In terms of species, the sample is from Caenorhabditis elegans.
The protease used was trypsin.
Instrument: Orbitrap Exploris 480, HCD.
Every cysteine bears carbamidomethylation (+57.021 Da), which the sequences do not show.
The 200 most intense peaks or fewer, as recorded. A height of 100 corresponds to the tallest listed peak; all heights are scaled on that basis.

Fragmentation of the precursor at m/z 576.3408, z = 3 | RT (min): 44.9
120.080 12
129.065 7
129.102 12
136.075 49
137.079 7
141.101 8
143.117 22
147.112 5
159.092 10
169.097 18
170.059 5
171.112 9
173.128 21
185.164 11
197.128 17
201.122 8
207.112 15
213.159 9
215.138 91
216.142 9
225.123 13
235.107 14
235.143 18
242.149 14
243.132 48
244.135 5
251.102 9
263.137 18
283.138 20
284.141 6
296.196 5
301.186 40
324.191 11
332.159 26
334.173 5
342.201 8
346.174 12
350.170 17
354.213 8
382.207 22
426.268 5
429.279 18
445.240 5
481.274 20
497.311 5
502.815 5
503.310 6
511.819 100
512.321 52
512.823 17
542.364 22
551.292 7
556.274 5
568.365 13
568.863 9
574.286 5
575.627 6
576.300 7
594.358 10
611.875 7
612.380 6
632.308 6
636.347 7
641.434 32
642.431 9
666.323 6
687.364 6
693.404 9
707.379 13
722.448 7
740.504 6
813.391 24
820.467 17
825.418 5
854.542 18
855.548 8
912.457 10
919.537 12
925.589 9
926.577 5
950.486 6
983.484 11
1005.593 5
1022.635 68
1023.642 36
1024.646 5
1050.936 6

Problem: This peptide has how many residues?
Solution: Its length is 16 residues.

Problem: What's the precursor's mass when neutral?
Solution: First m/z − 1.00728, then × 3: 1726.001 Da.

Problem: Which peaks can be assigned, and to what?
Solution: y10++ = 511.819 | a2+ = 215.138 | y10+ = 1022.635 | y10++ iso1 = 512.321 | imm Y = 136.075 | b2+ = 243.132 | y3+ = 301.186 | y10+ iso1 = 1023.642 | y6+ = 641.434 | internal-VYS-H2O = 332.159 | internal-PANV = 382.207 | y5+ = 542.364 | internal-SI-CO = 173.128 | internal-PANVV = 481.274 | internal-PAN = 283.138 | y8+ = 854.542 | internal-PA = 169.097 | internal-VY-CO = 235.143 | y4+ = 429.279 | internal-VY = 263.137 | y10++ iso2 = 512.823 | internal-VYS = 350.170 | b2-H2O+ = 225.123 | y11++ = 568.365 | y1-H2O+ = 129.102 | b3-H2O+ = 324.191 | internal-IV-CO = 185.164 | internal-PANVVI = 594.358 | y13++ = 693.404 | internal-YS = 251.102 | y11++ iso1 = 568.863 | a2+ iso1 = 216.142 | internal-IV = 213.159 | y9+ = 925.589 | y8+ iso1 = 855.548 | internal-PA-CO = 141.101 | b3+ = 342.201 | internal-SI = 201.122 | imm Y iso1 = 137.079 | y12++ = 611.875 | y7+ = 740.504 | b6-H2O+ = 687.364 | y10-NH3++ = 503.310 | y12++ iso1 = 612.380 | internal-PAN iso1 = 284.141 | b2+ iso1 = 244.135 | y10-NH3+ = 1005.593 | y10+ iso2 = 1024.646 | internal-NVVI = 426.268 | b5-H2O+ = 574.286 | y1+ = 147.112

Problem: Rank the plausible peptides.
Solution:
#1 EIVYSIPANVVIKPGK (0.99)

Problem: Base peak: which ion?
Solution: What appears at m/z 511.819 is y10++, namely the last 10 residues (PANVVIKPGK), charge 2+.

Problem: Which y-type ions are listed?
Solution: y1, y3, y4, y5, y6, y7, y8, y9, y10, y11, y12 and y13.

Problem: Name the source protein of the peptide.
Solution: Intermediate filament protein ifb-1 (ifb-1, Q19289), residues 517 to 532.

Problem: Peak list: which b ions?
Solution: b2 and b3.